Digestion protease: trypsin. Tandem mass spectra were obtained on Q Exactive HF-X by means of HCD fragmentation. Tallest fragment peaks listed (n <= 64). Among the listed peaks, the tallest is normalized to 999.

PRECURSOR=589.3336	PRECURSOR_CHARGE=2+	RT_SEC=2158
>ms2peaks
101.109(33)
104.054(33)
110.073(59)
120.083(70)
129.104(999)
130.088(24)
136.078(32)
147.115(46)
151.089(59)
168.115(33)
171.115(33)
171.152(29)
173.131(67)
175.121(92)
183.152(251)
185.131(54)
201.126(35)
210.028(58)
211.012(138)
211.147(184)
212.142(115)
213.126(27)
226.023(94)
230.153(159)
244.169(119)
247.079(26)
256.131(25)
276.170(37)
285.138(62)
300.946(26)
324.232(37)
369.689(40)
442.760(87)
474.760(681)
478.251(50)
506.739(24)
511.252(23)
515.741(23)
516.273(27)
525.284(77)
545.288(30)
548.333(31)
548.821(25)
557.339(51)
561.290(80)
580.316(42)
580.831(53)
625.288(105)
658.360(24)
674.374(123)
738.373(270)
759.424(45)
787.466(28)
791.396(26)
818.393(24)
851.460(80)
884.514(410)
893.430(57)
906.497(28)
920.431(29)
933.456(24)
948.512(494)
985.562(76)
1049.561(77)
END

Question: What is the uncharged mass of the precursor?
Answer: 1176.653 Da [(m/z − 1.00728) × 2].

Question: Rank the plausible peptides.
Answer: KTPIIM(+15.99)MTAR
P(correct): 95%

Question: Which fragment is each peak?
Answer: 101.109 (a1) | 104.054 (Imm-M) | 175.121 (y1) | 212.142 (b2-H2O) | 213.126 (b2-NH3) | 230.153 (b2) | 324.232 (int(PII)) | 369.689 (y6++) | 442.760 (y8-CH4SO++) | 474.760 (y8++) | 478.251 (y4) | 525.284 (y9++) | 561.290 (y5-CH4SO) | 625.288 (y5) | 674.374 (y6-CH4SO) | 738.373 (y6) | 851.460 (y7) | 884.514 (y8-CH4SO) | 948.512 (y8) | 985.562 (y9-CH4SO) | 1049.561 (y9)

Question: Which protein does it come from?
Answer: Response regulator transcription factor (KII88_01645, A0AB35FXG9, Leuconostoc gelidum), residues 72 to 81.

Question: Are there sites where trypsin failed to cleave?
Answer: After K1; 1 in total.

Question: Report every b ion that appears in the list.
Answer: b2.